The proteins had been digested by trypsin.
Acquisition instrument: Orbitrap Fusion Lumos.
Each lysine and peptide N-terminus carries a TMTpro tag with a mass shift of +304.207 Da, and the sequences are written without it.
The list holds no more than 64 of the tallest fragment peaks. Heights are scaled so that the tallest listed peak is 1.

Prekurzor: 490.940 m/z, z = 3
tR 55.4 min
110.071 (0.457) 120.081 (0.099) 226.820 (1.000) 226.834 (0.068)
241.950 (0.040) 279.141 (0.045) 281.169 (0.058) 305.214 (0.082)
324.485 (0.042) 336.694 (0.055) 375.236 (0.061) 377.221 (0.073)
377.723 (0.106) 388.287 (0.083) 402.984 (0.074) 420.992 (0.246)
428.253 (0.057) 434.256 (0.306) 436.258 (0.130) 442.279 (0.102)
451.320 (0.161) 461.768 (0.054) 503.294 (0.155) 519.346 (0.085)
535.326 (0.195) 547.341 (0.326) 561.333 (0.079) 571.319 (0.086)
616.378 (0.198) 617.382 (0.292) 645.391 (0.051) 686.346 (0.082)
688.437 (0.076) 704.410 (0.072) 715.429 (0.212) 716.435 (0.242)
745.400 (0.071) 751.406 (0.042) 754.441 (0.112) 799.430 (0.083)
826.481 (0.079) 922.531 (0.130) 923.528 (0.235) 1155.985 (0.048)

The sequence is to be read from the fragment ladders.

The neutral mass calculated from the precursor m/z 490.940 and charge 3+ is 1469.798 Da.

Series: y; read from: C-terminus; start: water plus a proton (19.018):
y? 442.279: +423.261 = an open gap
y? 571.319: +129.040 = E
y? 686.346: +115.027 = D
y? 799.430: +113.084 = L/I
Spacing between the final y ion and MH+: 671.38 = an open gap

We read the b series from the N-terminus, starting from a proton (1.007):
b1 436.258: +435.251 = M with the terminal +304.21
b2 535.326: +99.068 = V

Across the two ladders, b 535.326 to the complement of y 799.430: 137.06 = H

That gives MVHLDE(423.261 Da); these steps do not settle the rest. L = Leu or Ile.

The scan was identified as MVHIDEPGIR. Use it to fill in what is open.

423.261: PGIR, 423.259 by calculation
Its calculated mass is 1469.799 Da, and the precursor gives 1469.798.

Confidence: confident
Annotated peaks: imm(H) = 110.071, whole tag = 305.214, b3^2 = 336.694, b1 = 436.258, y4 = 442.279, b2 = 535.326, y5 = 571.319, y6 = 686.346, y7 = 799.430